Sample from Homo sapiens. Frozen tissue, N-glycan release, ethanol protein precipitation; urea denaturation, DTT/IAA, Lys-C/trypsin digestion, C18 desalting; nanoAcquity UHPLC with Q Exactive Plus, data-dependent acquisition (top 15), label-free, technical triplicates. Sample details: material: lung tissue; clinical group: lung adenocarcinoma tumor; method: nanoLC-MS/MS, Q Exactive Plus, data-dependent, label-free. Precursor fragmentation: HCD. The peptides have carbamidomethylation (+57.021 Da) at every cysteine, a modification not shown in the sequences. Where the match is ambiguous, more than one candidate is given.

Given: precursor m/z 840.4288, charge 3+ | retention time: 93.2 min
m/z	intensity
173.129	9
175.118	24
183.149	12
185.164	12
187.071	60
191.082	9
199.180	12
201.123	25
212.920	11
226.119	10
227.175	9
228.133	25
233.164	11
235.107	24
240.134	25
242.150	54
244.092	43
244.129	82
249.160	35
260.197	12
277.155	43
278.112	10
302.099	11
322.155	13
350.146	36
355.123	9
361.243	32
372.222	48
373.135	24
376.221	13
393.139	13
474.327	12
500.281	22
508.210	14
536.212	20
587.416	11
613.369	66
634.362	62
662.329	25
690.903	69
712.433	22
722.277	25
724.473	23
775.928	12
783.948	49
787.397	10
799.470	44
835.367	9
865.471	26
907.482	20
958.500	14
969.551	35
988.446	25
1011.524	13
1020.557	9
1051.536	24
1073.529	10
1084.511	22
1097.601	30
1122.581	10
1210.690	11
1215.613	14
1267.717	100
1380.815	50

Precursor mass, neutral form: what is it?
Evaluating 3 × (m/z − 1.00728) gives 2518.265 Da.

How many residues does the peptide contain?
It has 22 residues.

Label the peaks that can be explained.
y2 = 260.20, y3 = 361.24, y4 = 474.33, y5 = 587.42, y6 = 724.47, y8 = 969.55, y9 = 1097.60, y10 = 1210.69, y11 = 1267.72, y11^2+ = 634.36, y12 = 1380.82, y12^2+ = 690.90, y13^2+ = 783.95, y14^2+ = 865.47, y16^2+ = 958.50, y18^2+ = 1051.54, b7-H2O^2+ = 322.16, internal ADG = 244.09, internal DGE = 302.10, internal ADGE = 373.14, internal GEYW = 536.21

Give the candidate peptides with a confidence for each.
GFGRADGEYWLGLQNMHLLTLK (prob. 0.99)

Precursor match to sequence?
From the calculated m/z, 840.4336, an error of -5.8 ppm follows.

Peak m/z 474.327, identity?
You are looking at y4 at m/z 474.327, which corresponds to the last 4 residues (LTLK), charge 1+.

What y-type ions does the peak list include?
y2, y3, y4, y5, y6, y8, y9, y10, y11, y12, y13, y14, y16 and y18.

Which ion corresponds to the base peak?
m/z 1267.717 is due to y11, that is, the last 11 residues (GLQNMHLLTLK), charge 1+.